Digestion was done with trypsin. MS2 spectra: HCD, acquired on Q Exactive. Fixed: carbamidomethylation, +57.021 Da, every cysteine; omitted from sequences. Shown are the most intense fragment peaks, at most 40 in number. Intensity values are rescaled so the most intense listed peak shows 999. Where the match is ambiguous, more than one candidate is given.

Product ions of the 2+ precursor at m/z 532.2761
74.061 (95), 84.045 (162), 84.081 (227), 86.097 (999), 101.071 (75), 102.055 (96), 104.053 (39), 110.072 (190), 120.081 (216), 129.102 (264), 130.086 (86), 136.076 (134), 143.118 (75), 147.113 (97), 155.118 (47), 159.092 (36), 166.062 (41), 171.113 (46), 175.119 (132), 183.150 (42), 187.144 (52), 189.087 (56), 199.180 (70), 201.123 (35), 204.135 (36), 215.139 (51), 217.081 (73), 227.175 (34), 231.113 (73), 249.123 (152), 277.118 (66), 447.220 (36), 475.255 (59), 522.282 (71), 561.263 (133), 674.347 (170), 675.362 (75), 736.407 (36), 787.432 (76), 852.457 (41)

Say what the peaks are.
* 147.113 = y1 +K
* 204.135 = y2 +G
* 447.220 = y4 +NE
* 561.263 = y5 +N
* 674.347 = y6 +L
* 787.432 = y7 +I
* 277.118 = b2 +EF
* 129.102 = y1-H2O
* 130.086 = y1-NH3
* 102.055 = a1
* 249.123 = a2
* 199.180 = internal-IL-CO
* 227.175 = internal-IL
* 84.045 = immonium E-H2O
* 84.081 = immonium K-NH3
* 86.097 = immonium L/I
* 120.081 = immonium F

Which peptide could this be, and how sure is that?
EFILNNEGK (confidence 99%)

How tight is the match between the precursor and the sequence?
The error is +2.9 ppm, given a calculated m/z of 532.2746.